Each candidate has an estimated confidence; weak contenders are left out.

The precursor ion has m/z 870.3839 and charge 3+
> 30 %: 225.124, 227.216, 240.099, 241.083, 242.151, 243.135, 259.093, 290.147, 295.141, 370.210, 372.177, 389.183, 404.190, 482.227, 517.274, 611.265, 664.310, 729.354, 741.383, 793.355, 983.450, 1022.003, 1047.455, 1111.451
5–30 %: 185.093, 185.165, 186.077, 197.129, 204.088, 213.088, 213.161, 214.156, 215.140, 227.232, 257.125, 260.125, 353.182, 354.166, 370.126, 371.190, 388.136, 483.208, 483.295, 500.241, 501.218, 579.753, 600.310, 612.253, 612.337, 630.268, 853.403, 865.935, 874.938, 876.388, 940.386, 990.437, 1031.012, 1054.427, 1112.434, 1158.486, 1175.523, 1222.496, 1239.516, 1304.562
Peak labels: y2 = 290.147; y3 = 404.190; y4 = 517.274; y5 = 664.310; y6 = 793.355; y7 = 940.386; y8 = 1054.427; y9 = 1111.451; y10 = 1239.516; b2 = 242.151; b3 = 370.210; b4 = 483.295; b5 = 612.337; b6 = 741.383; y5-CH4SO = 600.310; y6-CH4SO = 729.354; y7-CH4SO = 876.388; y8-CH4SO = 990.437; y9-CH4SO = 1047.455; y10-NH3 = 1222.496; y11-CH4SO = 1304.562; b2-NH3 = 225.124; b3-NH3 = 353.182; b7-NH3 = 853.403; a2 = 214.156; internal LEE-H2O = 354.166; internal EEE-H2O = 370.126; internal LEE = 372.177; internal EEE = 388.136; internal LEEE = 501.218
Candidate sequences:
#1 IQQLEEELEEEQGNM[Oxidation]EM[Oxidation]LNDR: 0.99
Elemental formula: C104H169N29O45S2
Share of listed intensity explained: 53%
Bonds covered: 14 of 20
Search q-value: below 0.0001
From protein: Myosin-11a isoform X1 (myh11a, A0A8M9QFE6)
Residues: 1745-1765
Neutral mass: 2608.130 Da
Order taken from the database: I1-Q2, E7-E11, D20-R21

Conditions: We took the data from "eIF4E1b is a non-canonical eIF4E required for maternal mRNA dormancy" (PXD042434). Material from Danio rerio was analysed. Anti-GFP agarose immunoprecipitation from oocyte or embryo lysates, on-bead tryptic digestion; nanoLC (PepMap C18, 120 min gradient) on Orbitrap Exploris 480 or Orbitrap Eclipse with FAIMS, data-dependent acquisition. Protein cleavage by trypsin. Tandem mass spectra were obtained by HCD.